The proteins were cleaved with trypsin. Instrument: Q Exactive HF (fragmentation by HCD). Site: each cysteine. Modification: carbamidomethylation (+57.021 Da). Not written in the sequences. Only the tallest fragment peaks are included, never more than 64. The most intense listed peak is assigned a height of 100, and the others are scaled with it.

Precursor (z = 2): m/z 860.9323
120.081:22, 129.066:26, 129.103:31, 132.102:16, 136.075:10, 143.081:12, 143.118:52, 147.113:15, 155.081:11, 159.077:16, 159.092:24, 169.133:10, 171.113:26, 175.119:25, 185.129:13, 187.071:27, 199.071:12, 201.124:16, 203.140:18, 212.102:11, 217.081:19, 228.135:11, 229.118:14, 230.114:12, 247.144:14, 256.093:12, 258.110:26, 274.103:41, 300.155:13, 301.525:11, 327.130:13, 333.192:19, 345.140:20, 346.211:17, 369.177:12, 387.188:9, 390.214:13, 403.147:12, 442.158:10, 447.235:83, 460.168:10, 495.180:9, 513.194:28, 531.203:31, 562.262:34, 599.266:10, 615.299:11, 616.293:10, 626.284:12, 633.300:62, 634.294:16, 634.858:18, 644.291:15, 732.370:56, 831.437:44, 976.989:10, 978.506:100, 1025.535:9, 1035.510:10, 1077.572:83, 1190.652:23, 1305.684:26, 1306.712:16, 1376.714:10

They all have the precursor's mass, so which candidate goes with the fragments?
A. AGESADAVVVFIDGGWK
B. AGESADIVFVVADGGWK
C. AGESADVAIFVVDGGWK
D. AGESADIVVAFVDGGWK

Option B. b and y ions matched in the spectrum: 13 for A, 18 for B, 13 for C and 16 for D.

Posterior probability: 99%
Fragment ions: imm(F) (120.081), b2 (129.066), y1-H2O (129.103), int. VA-CO (143.118), y1 (147.113), int. SA (159.077), imm(W) (159.092), int. VA (171.113), int. GE (187.071), int. ES-H2O (199.071), int. DI-CO (201.124), int. ES (217.081), int. DI (229.118), a3 (230.114), int. VF (247.144), int. GES-H2O (256.093), b3 (258.110), int. GES (274.103), int. ADI (300.155), b4-H2O (327.130), y2 (333.192), b4 (345.140), int. VFV (346.211), int. SADI (387.188), y3 (390.214), int. ESAD (403.147), y4 (447.235), b6-H2O (513.194), b6 (531.203), y5 (562.262), a7 (616.293), b7-H2O (626.284), y6 (633.300), b7 (644.291), y7 (732.370), y8 (831.437), y9 (978.506), y10 (1077.572), y11 (1190.652), y12 (1305.684), y13 (1376.714)